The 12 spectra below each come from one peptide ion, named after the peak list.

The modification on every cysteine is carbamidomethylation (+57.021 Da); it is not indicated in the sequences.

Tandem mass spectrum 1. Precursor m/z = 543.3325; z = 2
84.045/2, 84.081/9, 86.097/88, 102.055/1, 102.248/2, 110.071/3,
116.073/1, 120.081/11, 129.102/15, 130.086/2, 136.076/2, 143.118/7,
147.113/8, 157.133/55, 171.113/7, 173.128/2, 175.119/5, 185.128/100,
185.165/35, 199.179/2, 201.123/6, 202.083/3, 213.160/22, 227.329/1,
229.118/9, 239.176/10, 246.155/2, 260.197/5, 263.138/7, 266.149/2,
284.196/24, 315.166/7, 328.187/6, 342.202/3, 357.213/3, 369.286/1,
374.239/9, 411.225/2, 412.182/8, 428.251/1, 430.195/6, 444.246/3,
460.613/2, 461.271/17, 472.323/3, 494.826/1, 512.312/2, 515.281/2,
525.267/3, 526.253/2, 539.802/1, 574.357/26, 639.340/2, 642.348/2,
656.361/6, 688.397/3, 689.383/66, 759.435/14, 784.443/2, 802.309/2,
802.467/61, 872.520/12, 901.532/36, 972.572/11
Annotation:
y(1)	147.113
y(2)	260.197
y(3)	374.239
y(4)	461.271
y(5)	574.357
y(6)	689.383
y(7)	802.467
y(8)	901.532
y(9)	972.572
b(2)	185.128
b(3)	284.196
b(5)	512.312
y(1)-H2O	129.102
y(1)-NH3	130.086
y(3)-NH3	357.213
y(4)-NH3	444.246
a(2)	157.133
internal AV-CO	143.118
internal AV	171.113
internal LS-CO	173.128
internal VL-CO	185.165
internal LS	201.123
internal SN	202.083
internal VL	213.160
internal LD	229.118
internal LSN	315.166
internal VLD	328.187
internal LDL	342.202
internal LSNI	428.251
internal DLSN	430.195
K-NH3 immonium	84.081
L/I immonium	86.097
Interpretation: LAVLDLSNIK - 99%
Calculated monoisotopic mass: 1084.6492 Da | Species: Verticillium dahliae | Order not fixed by the main ion series: none

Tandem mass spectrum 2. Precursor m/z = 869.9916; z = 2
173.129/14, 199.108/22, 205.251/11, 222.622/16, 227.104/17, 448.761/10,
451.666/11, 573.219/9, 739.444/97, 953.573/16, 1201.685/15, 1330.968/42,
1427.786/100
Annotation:
y(7)	739.444
y(9)	953.573
y(11)	1201.685
y(13)	1427.786
b(2)	199.108
internal PE	227.104
Interpretation: TPIPETFTLPPILSGR - 90%
Calculated monoisotopic mass: 1737.9665 Da | Order not fixed by the main ion series: T1-P2, P4-E5, T6-F7, T8-L9, P10-R16

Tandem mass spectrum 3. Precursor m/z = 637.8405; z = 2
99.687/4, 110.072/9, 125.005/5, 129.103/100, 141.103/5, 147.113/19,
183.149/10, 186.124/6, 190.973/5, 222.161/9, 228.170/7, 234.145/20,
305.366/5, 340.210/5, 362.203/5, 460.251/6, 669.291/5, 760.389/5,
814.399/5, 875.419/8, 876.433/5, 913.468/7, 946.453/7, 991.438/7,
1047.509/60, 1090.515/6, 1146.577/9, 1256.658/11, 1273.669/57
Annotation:
y(1)	147.113
y(2)	234.145
y(3)	362.203
y(7)	760.389
y(8)	875.419
y(9)	946.453
y(10)	1047.509
y(11)	1146.577
b(2)	228.170
b(8)	814.399
b(9)	913.468
y(1)-H2O	129.103
Interpretation: KVTADNANVQSK - 99%
Calculated monoisotopic mass: 1273.6626 Da | Order not fixed by the main ion series: N6-N8

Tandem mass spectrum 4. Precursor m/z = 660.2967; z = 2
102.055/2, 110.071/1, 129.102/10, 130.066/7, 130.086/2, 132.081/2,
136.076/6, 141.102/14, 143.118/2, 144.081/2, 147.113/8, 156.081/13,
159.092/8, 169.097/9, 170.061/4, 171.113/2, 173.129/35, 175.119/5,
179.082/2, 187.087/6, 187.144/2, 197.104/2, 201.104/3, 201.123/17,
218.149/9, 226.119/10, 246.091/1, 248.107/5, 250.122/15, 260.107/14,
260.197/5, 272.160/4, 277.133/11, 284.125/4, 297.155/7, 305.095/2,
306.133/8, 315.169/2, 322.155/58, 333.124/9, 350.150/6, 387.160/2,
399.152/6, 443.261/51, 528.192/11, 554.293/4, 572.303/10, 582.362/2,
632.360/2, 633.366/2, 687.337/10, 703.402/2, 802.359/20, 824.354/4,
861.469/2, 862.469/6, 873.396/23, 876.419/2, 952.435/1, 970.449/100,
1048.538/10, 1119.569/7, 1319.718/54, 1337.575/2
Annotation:
y(1)	147.113
y(2)	218.149
y(4)	443.261
y(5)	572.303
y(6)	687.337
y(7)	802.359
y(8)	873.396
y(9)	970.449
b(2)	350.150
y(1)-H2O	129.102
y(1)-NH3	130.086
y(2)-NH3	201.123
y(5)-H2O	554.293
y(9)-H2O	952.435
a(2)	322.155
internal PA-CO	141.102
internal PA	169.097
internal PQ	226.119
internal PAD	284.125
internal PQA	297.155
internal PADD	399.152
internal PADDE	528.192
E immonium	102.055
Y immonium	136.076
W immonium	159.092
Interpretation: WYPADDEPQAK - 99%
Calculated monoisotopic mass: 1318.5830 Da | Species: Verticillium dahliae | Order not fixed by the main ion series: W1-Y2, P8-Q9

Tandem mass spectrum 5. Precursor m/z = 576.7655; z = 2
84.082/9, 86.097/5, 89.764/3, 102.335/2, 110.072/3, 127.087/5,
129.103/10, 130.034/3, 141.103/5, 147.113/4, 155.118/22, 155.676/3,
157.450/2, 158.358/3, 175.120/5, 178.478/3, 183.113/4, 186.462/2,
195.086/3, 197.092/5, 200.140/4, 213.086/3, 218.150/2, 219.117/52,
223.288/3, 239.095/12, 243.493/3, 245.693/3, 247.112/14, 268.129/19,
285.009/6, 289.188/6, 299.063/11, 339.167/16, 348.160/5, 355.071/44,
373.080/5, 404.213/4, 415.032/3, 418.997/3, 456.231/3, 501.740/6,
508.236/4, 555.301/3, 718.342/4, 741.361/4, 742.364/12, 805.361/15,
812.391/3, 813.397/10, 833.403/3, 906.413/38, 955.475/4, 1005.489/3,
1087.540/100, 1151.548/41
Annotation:
y(1)	147.113
y(2)	218.150
y(3)	289.188
y(4)	404.213
y(7)	718.342
y(8)	805.361
y(9)	906.413
y(10)	1005.489
b(2)	247.112
b(3)	348.160
y(1)-H2O	129.103
y(2)-H2O	200.140
b(2)-CH4SO	183.113
a(2)	219.117
K-NH3 immonium	84.082
Interpretation: M(+15.99)VTSDQADAAK - 99%
Calculated monoisotopic mass: 1151.5129 Da | Species: Verticillium dahliae | Order not fixed by the main ion series: D5-A7

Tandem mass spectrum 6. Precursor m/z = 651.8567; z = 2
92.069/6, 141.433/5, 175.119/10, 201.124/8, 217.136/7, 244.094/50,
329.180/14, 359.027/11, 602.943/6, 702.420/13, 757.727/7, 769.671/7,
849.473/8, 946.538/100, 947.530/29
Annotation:
y(1)	175.119
y(6)	702.420
y(8)	946.538
b(3)	244.094
Interpretation: AGDIPFTAEILR - 90%
Calculated monoisotopic mass: 1301.6980 Da | Order not fixed by the main ion series: A1-D3, P5-F6, T7-L11

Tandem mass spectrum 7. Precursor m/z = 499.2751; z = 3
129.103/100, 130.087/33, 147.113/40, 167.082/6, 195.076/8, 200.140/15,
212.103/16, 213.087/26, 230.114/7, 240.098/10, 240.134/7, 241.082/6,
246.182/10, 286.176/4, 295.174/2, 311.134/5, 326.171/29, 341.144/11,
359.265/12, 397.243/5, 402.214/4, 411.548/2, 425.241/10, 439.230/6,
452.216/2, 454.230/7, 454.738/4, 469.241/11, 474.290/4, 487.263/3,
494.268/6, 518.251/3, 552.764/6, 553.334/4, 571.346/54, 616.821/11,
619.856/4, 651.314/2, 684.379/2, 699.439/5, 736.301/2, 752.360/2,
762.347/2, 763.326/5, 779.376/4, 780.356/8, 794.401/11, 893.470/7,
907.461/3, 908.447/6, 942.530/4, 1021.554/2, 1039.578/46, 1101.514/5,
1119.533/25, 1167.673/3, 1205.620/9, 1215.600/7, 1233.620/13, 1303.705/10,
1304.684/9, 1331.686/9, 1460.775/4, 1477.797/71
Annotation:
y(1)	147.113
y(2)	246.182
y(3)	359.265
y(4)	474.290
y(5)	571.346
y(5)++	286.176
y(6)	699.439
y(8)	942.530
y(9)	1039.578
y(10)	1167.673
y(11)++	619.856
y(12)++	684.379
y(1)-H2O	129.103
y(1)-NH3	130.087
y(5)-H2O	553.334
b(2)-H2O	240.098
b(2)-NH3	241.082
b(3)-H2O	311.134
b(4)-H2O	439.230
b(6)-NH3	651.314
b(7)-NH3	780.356
b(8)-H2O	907.461
b(8)-NH3	908.447
b(10)-H2O	1119.533
b(11)-NH3	1233.620
b(11)-H2O++	616.821
b(12)-H2O	1331.686
a(2)	230.114
internal AK	200.140
internal PN	212.103
internal PD	213.087
internal PDL	326.171
internal PNE	341.144
internal PDLV	425.241
internal KPNE	469.241
Interpretation: QEAKPNEKPDLVK - 99%
Calculated monoisotopic mass: 1494.8042 Da | Species: Verticillium dahliae | Order not fixed by the main ion series: N6-E7

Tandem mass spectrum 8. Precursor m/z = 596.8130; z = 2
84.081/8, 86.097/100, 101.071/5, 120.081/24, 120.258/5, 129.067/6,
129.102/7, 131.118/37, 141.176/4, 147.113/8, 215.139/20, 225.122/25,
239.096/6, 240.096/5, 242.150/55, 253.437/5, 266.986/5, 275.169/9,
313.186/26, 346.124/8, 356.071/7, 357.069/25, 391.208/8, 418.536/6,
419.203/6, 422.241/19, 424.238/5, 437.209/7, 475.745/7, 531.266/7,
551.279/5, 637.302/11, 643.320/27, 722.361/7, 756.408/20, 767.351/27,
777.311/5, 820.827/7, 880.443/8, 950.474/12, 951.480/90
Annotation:
y(1)	147.113
y(2)	275.169
y(3)	422.241
y(4)	551.279
y(6)	767.351
y(7)	880.443
y(8)	951.480
b(2)	242.150
b(3)	313.186
y(1)-H2O	129.102
y(9)-H2O++	531.266
b(2)-NH3	225.122
internal SEE	346.124
K-NH3 immonium	84.081
L/I immonium	86.097
Q immonium	101.071
F immonium	120.081
Interpretation: LQALSEEFQK - 99%
Calculated monoisotopic mass: 1191.6136 Da | Species: Verticillium dahliae | Order not fixed by the main ion series: L1-Q2, S5-E6

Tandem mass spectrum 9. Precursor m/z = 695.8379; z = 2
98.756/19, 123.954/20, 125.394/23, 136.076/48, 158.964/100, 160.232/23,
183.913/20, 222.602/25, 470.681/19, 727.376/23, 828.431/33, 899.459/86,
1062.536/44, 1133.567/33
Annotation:
y(7)	727.376
y(8)	828.431
y(9)	899.459
y(10)	1062.536
y(11)	1133.567
Y immonium	136.076
Interpretation: QEAYATAAQNAPR - 90%
Calculated monoisotopic mass: 1389.6637 Da | Order not fixed by the main ion series: Q1-E2, A7-R13

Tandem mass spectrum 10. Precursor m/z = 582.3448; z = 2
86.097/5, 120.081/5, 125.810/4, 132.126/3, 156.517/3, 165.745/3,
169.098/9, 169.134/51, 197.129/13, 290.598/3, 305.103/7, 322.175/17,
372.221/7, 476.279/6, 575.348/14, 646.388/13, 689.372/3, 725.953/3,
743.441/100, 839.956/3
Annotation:
y(4)	476.279
y(5)	575.348
y(6)	646.388
y(7)	743.441
y(7)++	372.221
b(3)	322.175
a(2)	197.129
internal PA	169.098
L/I immonium	86.097
Interpretation: (-17.03)-QIPVPAVSTLR - 99%
Calculated monoisotopic mass: 1162.6710 Da | Species: Verticillium dahliae | Order not fixed by the main ion series: Q1-P3, S8-R11

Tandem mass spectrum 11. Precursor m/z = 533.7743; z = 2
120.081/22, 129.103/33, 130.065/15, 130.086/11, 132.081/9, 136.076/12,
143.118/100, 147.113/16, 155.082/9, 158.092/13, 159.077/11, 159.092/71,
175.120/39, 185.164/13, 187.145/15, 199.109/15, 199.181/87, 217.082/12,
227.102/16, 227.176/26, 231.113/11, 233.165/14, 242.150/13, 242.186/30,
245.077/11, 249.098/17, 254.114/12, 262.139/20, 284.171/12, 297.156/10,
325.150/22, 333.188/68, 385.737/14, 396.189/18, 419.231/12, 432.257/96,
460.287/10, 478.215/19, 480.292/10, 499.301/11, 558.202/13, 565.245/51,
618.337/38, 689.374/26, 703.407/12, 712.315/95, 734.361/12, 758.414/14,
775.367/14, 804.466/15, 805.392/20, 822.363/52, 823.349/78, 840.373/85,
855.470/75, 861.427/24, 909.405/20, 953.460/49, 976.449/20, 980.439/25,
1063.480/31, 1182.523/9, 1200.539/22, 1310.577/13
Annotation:
y(1)	147.113
y(2)	262.139
y(4)	478.215
y(5)	565.245
y(6)	712.315
y(7)	840.373
y(8)	953.460
b(2)	227.176
y(1)-H2O	129.103
y(1)-NH3	130.086
y(7)-H2O	822.363
y(7)-NH3	823.349
a(2)	199.181
F immonium	120.081
Interpretation: ILQFSSEDK - 99%
Calculated monoisotopic mass: 1065.5342 Da | Order not fixed by the main ion series: S6-E7

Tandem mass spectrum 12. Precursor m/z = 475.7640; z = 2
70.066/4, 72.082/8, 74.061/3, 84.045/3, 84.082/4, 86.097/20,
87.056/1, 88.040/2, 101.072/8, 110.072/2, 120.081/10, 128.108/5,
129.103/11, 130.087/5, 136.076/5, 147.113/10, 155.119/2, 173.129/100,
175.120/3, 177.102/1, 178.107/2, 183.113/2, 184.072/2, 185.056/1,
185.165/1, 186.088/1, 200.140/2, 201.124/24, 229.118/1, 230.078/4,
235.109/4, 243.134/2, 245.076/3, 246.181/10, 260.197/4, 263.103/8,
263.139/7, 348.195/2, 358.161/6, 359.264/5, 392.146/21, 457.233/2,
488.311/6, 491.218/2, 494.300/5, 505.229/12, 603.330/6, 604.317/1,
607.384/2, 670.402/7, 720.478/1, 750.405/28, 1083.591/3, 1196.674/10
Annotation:
y(1)	147.113
y(2)	246.181
y(3)	359.264
y(4)	488.311
y(5)	603.330
y(6)	750.405
b(2)	201.124
b(3)	348.195
y(1)-H2O	129.103
y(1)-NH3	130.087
b(2)-H2O	183.113
a(1)	74.061
a(2)	173.129
internal FD-CO	235.109
internal EL	243.134
internal DE	245.076
internal FD	263.103
internal DEL	358.161
internal FDE	392.146
internal DELV	457.233
internal VFDE	491.218
internal FDEL	505.229
V immonium	72.082
E-H2O immonium	84.045
K-NH3 immonium	84.082
L/I immonium	86.097
D immonium	88.040
F immonium	120.081
Interpretation: TVFDELVK - 99%
Calculated monoisotopic mass: 949.5120 Da | Species: Verticillium dahliae | Order not fixed by the main ion series: T1-V2

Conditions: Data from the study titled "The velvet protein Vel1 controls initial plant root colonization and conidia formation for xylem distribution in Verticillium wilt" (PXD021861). Sample species: Verticillium dahliae JR2. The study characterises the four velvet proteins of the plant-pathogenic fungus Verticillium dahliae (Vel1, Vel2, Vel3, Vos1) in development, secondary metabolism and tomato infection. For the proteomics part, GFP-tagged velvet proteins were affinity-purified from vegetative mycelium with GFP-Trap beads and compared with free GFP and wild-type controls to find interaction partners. Proteins were subjected to digestion with trypsin. Spectrometer: Q Exactive HF. Multiply charged fragments may be listed at their singly charged m/z, since the data were charge-deconvoluted.